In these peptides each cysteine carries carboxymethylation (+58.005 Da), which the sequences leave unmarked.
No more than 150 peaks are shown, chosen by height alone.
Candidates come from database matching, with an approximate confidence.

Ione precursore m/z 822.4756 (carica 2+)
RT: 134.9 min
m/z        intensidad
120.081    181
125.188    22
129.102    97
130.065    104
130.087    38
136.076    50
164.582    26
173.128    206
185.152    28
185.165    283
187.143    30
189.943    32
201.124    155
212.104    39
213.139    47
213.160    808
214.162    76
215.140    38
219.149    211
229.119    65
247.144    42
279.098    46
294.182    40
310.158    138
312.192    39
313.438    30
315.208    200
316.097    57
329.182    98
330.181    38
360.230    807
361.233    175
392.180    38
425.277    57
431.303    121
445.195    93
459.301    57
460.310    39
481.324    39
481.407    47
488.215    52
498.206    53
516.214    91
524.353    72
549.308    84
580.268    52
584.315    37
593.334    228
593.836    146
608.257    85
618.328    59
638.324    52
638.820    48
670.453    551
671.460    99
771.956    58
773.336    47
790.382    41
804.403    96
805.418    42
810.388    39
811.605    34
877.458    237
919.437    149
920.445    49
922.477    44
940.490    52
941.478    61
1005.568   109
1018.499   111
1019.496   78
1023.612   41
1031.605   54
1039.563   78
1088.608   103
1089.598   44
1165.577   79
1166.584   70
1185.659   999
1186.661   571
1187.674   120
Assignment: IVFVPGCSIPLTIVK
Confidence: 90%
Modified residues: only the fixed ones
Error: -0.1 ppm
Matched intensity: 65%
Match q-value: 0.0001
Protein: Arginine--tRNA ligase, cytoplasmic (RARS1, P54136)
Residues: 363-377
Organism: Homo sapiens
Residues the ladder does not order: I1-V2, G6-I9, P10-L11, T12-K15
Annotated peaks:
1185.659: y11
213.160: b2
360.230: b3
1186.661: y11+i
670.453: y6
185.165: a2
593.334: y11^2
219.149: int. VF-CO
173.128: int. SI-CO
120.081: imm F
361.233: b3+i
201.124: int. SI
593.836: y11^2+i
431.303: a4
1187.674: y11+2i
1088.608: y10
671.460: y6+i
129.102: y1-H2O
516.214: int. PGCSI
214.162: b2+i
459.301: b4
425.277: int. IPLT
316.097: int. PGC
247.144: int. VF
294.182: int. PLT-H2O
312.192: int. PLT
460.310: y4
130.087: y1-NH3
215.140: int. LT

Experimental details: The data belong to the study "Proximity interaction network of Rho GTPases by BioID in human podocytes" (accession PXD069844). This sample is of Homo sapiens origin. Sample details: material: immortalized podocytes, streptavidin pulldown; treatment: BioID bait Cdc42; genotype: wild type. Digestion enzyme: trypsin. Mass spectrometer: Orbitrap Fusion.